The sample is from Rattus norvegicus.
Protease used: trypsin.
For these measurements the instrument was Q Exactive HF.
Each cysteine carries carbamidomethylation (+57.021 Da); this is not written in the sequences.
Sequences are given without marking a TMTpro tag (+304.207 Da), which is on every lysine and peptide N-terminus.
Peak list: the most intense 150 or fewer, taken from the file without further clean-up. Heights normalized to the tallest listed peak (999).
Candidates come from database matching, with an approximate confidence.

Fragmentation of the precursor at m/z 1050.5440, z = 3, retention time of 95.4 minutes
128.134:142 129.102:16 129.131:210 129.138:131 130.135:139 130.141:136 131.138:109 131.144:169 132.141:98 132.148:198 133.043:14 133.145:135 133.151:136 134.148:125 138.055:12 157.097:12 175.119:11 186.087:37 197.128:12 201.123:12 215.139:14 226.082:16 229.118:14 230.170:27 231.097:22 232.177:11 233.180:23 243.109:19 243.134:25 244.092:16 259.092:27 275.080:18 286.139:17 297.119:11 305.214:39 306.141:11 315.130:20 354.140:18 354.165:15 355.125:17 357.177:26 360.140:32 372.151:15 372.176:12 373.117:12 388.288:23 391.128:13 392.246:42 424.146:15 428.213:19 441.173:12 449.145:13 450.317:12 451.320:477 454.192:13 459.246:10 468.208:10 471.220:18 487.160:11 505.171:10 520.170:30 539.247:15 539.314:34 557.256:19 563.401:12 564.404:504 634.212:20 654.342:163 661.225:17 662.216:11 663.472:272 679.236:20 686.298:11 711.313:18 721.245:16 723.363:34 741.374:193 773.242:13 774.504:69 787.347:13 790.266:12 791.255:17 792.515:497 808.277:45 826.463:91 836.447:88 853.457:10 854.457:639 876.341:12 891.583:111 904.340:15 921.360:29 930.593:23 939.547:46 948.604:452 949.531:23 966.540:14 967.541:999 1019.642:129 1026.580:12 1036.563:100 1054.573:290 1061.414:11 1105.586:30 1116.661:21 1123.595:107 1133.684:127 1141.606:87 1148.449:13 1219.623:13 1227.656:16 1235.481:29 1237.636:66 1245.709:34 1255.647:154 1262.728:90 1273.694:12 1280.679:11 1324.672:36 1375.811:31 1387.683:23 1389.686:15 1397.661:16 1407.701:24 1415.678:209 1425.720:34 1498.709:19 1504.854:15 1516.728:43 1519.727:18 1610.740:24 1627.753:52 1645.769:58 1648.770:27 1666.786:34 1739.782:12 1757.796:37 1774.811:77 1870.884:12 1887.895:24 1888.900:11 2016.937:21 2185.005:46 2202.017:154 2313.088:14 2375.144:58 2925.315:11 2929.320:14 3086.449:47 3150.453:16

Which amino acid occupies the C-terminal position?
Lysine (K).

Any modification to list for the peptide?
No modification to report.

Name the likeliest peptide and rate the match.
#1 SFDSLISSNCTEELENAGVEVLK: secure

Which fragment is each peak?
tag reporter 128.134 | GV-CO internal 129.102 | tag reporter 129.131 | tag reporter 129.138 | tag reporter 130.135 | tag reporter 130.141 | tag reporter 131.138 | tag reporter 131.144 | tag reporter 132.141 | tag reporter 132.148 | immonium C(cam) 133.043 | tag reporter 133.145 | tag reporter 133.151 | tag reporter 134.148 | GV internal 157.097 | NA internal 186.087 | SL internal 201.123 | EL-CO internal 215.139 | EN-H2O internal 226.082 | VE internal 229.118 | TE internal 231.097 | NAG internal 243.109 | EL internal 243.134 | EN internal 244.092 | EE internal 259.092 | NC internal 275.080 | GVE internal 286.139 | ENA-H2O internal 297.119 | whole tag 305.214 | ENA internal 315.130 | EEL-H2O internal 354.165 | LEN internal 357.177 | TEE internal 360.140 | ENAG internal 372.151 | EEL internal 372.176 | CTE-H2O internal 373.117 | CTE internal 391.128 | b1 392.246 | LENA internal 428.213 | SSNC internal 449.145 | y1 451.320 | NCTE internal 505.171 | CTEE internal 520.170 | b2 539.314 | y2 564.404 | b3 654.342 | y3 663.472 | b4-H2O 723.363 | b4 741.374 | y4-H2O 774.504 | y4 792.515 | a5 826.463 | b5-H2O 836.447 | b5 854.457 | y5 891.583 | y6-H2O 930.593 | a6 939.547 | y6 948.604 | b6-H2O 949.531 | b6 967.541 | y7 1019.642 | a7 1026.580 | b7-H2O 1036.563 | b7 1054.573 | y8-NH3 1116.661 | b8-H2O 1123.595 | y8 1133.684 | b8 1141.606 | a9 1227.656 | b9-H2O 1237.636 | y9-NH3 1245.709 | b9 1255.647 | y9 1262.728 | y10 1375.811 | a10 1387.683 | b10-H2O 1397.661 | b10 1415.678 | b11-H2O 1498.709 | y11 1504.854 | b11 1516.728 | b12-H2O 1627.753 | b12 1645.769 | b13-NH3 1757.796 | b13 1774.811 | b14-NH3 1870.884 | b14 1887.895 | b14 M+1 1888.900 | b15 2016.937 | b17-NH3 2185.005 | b17 2202.017

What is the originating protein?
Glutathione reductase (Gsr, A0A8I6A0A3), residues 249 to 271.

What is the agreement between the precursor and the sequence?
+0.2 ppm, based on a calculated m/z of 1050.5438.